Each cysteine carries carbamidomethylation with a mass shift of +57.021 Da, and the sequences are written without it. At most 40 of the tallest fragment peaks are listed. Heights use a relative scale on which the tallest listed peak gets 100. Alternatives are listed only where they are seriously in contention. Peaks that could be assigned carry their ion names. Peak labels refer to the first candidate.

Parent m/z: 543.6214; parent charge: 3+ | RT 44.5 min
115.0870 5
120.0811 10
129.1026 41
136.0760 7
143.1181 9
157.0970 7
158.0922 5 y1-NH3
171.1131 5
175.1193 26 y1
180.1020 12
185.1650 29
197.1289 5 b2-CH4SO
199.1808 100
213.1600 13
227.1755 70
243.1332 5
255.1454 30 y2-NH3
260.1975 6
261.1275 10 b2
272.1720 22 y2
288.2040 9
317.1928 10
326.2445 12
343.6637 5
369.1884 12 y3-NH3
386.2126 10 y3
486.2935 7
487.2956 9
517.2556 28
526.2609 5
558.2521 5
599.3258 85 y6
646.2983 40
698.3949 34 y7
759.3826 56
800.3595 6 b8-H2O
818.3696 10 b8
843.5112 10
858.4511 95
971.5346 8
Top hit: LM(ox)LGDGTNIVGGVNPR
Estimated confidence: 90%
Modified residues: oxidation on M2
Monoisotopic mass: 1627.8352 Da
Matched intensity: 29%
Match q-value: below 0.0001
Species: Streptomyces peucetius
Order not shown by the fragments: L1-M2, L3-N8, G11-V13
Further peaks fit a co-eluting peptide: IIVIEMNPR, 2+, precursor 542.81. Ions: 227.1755 b2, 326.2445 b3, 517.2556 y4, 646.2983 y5, 759.3826 y6, 858.4511 y7, 971.5346 y8

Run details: The analysed material came from Streptomyces peucetius subsp. caesius. Proteins were cut into peptides with trypsin. Instrument: Q Exactive HF; fragmentation: HCD.